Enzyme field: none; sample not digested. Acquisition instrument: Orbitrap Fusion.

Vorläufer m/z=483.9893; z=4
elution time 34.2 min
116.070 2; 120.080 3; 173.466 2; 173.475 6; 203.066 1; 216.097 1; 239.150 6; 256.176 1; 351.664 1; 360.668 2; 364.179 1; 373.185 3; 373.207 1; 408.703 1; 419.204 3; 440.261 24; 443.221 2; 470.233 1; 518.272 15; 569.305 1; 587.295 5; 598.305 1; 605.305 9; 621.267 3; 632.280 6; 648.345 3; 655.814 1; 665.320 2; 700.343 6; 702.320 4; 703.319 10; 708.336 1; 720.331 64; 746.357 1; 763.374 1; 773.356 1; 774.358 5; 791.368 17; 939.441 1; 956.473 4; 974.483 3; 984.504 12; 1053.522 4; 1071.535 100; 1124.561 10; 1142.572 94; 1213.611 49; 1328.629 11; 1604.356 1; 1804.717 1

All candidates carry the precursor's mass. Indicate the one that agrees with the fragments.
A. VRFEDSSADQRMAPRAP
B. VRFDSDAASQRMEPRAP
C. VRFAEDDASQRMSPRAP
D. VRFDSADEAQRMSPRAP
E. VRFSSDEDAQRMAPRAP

Answer: B
Matched b and y ion counts: 3 for A, 16 for B, 3 for C, 9 for D and 3 for E.

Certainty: firm
Labelled peaks: 116.07: y1, 120.08: b2-NH3^2, 203.07: int DS, 216.10: int SQ, 239.15: b2-NH3, 256.18: b2, 351.66: b6-H2O^2, 360.67: b6^2, 419.20: int RFD, 440.26: y4, 518.27: b4, 569.31: y5, 587.30: b5-H2O, 598.31: y11-H2O^2, 605.31: b5, 655.81: y12-H2O^2, 700.34: y6, 702.32: b6-H2O, 708.34: y13^2, 720.33: b6, 763.37: a7, 773.36: b7-H2O, 791.37: b7, 984.50: y8, 1053.52: y9-H2O, 1071.54: y9, 1124.56: y10-H2O, 1142.57: y10, 1213.61: y11, 1328.63: y12